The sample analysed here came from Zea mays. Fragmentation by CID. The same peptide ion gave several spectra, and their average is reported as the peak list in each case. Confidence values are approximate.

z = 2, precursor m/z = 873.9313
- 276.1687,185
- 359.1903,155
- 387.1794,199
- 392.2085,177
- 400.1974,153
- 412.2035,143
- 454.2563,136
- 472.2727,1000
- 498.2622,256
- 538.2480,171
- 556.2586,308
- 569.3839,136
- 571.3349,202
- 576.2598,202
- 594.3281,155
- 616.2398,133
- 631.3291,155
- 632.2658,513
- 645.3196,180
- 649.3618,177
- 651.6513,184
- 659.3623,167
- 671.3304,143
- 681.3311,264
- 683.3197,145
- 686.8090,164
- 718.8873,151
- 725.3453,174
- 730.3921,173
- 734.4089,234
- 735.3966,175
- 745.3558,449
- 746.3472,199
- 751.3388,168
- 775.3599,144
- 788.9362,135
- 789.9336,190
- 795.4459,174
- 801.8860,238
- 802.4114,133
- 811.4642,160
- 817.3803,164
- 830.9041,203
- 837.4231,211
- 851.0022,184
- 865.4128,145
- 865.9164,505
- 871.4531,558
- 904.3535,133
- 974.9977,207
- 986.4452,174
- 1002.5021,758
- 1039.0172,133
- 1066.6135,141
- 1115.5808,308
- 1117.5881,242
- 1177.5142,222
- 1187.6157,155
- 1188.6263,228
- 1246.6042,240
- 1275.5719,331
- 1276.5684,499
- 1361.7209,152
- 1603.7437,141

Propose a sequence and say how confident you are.
1) SGIENMLMHYVPEVK, probability 99%

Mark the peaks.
{"472.2727": "y4", "1002.5021": "y8", "871.4531": "y7", "632.2658": "b6", "1276.5684": "b11 M+1", "745.3558": "b7", "1275.5719": "b11", "1115.5808": "y9", "1246.6042": "y10", "801.8860": "y13 2+", "734.4089": "y6", "571.3349": "y5", "387.1794": "b4", "746.3472": "b7 M+1", "751.3388": "b13 2+", "686.8090": "b12 2+", "359.1903": "a4", "400.1974": "internal HYV", "865.4128": "p-NH3 2+", "454.2563": "y4-H2O"}